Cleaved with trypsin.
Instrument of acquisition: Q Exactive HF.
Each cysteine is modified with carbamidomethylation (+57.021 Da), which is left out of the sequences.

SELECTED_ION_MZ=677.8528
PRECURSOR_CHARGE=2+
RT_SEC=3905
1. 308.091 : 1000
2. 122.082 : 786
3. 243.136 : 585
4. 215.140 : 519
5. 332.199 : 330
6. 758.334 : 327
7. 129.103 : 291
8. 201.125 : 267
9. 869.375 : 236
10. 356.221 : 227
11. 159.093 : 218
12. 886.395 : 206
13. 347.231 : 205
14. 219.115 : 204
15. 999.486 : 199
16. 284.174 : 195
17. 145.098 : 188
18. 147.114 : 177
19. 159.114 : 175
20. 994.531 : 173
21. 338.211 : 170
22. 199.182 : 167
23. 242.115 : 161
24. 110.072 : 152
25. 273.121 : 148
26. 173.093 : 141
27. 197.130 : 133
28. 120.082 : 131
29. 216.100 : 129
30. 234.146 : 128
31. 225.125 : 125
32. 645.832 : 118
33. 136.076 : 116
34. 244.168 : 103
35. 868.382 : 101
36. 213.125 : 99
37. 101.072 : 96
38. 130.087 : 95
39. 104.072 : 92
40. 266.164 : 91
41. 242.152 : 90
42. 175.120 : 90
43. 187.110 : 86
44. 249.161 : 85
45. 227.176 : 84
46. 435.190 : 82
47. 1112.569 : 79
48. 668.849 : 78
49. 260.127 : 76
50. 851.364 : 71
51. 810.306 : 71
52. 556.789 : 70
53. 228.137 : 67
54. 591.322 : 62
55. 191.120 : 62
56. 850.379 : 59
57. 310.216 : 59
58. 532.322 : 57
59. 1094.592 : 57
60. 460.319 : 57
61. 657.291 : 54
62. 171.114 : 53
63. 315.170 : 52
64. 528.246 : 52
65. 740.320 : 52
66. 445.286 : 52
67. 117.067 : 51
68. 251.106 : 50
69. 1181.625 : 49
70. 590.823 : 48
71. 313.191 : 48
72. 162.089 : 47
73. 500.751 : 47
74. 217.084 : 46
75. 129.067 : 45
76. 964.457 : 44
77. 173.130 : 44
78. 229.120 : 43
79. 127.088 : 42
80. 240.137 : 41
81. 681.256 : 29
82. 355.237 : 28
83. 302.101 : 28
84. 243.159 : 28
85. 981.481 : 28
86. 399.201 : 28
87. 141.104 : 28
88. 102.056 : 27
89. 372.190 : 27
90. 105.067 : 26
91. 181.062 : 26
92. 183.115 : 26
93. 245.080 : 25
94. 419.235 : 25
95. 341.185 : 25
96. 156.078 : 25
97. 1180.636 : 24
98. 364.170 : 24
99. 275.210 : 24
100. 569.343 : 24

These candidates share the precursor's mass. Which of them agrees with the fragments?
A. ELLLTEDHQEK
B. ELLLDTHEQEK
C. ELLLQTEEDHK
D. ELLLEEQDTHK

Select C (ELLLQTEEDHK).

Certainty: very high
Interpreted peaks:
147.114 → y1+
284.174 → y2+
399.201 → y3+
528.246 → y4+
657.291 → y5+
758.334 → y6+
886.395 → y7+
999.486 → y8+
1112.569 → y9+
556.789 → y9++
243.136 → b2+
356.221 → b3+
129.103 → y1-H2O+
130.087 → y1-NH3+
266.164 → y2-H2O+
740.320 → y6-H2O+
868.382 → y7-H2O+
869.375 → y7-NH3+
435.190 → y7-NH3++
981.481 → y8-H2O+
225.125 → b2-H2O+
338.211 → b3-H2O+
102.056 → a1+
215.140 → a2+
668.849 → precursor-H2O++
355.237 → internal LLQ
101.072 → Imm-Q
110.072 → Imm-H